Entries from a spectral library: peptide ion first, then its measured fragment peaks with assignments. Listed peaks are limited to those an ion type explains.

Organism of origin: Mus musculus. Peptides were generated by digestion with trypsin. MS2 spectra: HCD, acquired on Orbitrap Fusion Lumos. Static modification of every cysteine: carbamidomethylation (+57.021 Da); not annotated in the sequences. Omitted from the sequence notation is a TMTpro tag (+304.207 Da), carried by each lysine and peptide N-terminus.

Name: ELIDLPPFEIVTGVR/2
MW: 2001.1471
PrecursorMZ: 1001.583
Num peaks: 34
175.119 182 y1
305.215 86 intact tag
314.185 34 y3-NH3
331.209 42 y3
342.181 49 int PPF
342.203 27 int LID
374.171 59 int PFE
406.263 125 a1
415.229 40 y4-NH3
432.257 67 y4
434.257 686 b1
471.224 267 int PPFE
519.346 87 a2
531.325 60 y5
547.341 422 b2
584.308 135 int PPFEI
632.431 51 a3
644.410 213 y6
660.425 187 b3
683.376 124 int PPFEIV
775.453 999 b4
860.540 56 a5
888.537 461 b5
993.077 64 prec-NH3++
1017.572 122 y9
1096.608 27 y10-H2O
1097.605 105 y10-NH3
1098.601 115 y10-NH3 iso1
1114.627 661 y10
1115.629 899 y10 iso1
1227.711 635 y11
1342.739 131 y12
1455.818 38 y13
1568.912 41 y14
Posterior probability: 0.99

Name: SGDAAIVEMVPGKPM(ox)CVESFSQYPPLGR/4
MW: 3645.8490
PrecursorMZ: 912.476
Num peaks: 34
104.053 41 imm. M
175.119 28 y1
201.124 23 int VE-CO
213.160 25 int IV
229.119 135 int VE
232.141 29 y2
261.091 30 int EM
305.215 76 intact tag
342.203 34 int IVE
360.159 34 int VEM
442.278 57 y4
490.332 31 int GK
522.305 58 y5-NH3
539.331 237 y5
564.296 117 b3
587.385 217 int PGK
635.333 188 b4
678.375 24 a5
702.395 73 y6
706.371 999 b5
791.463 31 a6
819.455 630 b6
830.455 34 y7
917.485 85 y8
918.524 118 b7
932.535 30 b13++
1047.566 206 b8
1064.552 39 y9
1151.585 103 y10
1178.606 74 b9
1277.676 39 b10
1280.628 107 y11
1539.737 36 y13
1719.820 108 y15-CH4SO
Posterior probability: 0.99

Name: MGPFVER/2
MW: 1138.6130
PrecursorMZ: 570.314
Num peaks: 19
120.081 223 imm. F
158.092 102 y1-NH3
175.119 999 y1
287.135 116 y2-NH3
302.149 127 int GPF
304.162 72 y2
305.215 259 intact tag
401.219 85 int GPFV
408.259 79 a1
436.255 288 b1
493.277 405 b2
561.304 90 prec-H2O++
647.353 115 y5
687.346 125 y6-NH3
704.377 280 y6
709.403 215 a4
737.398 531 b4
836.467 234 b5
965.513 225 b6
Posterior probability: 0.95

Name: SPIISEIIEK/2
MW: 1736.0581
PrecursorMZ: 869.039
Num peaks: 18
102.055 144 imm. E
305.214 428 intact tag
364.251 137 a1
392.247 986 b1
451.320 999 y1
562.355 113 y2-H2O
574.386 176 a3
580.360 444 y2
602.384 337 b3
693.447 333 y3
715.469 355 b4
806.530 180 y4
860.036 155 prec-H2O++
931.545 439 b6
1022.604 309 y6
1044.621 297 b7
1157.710 160 b8
1345.829 248 y9
Posterior probability: 0.99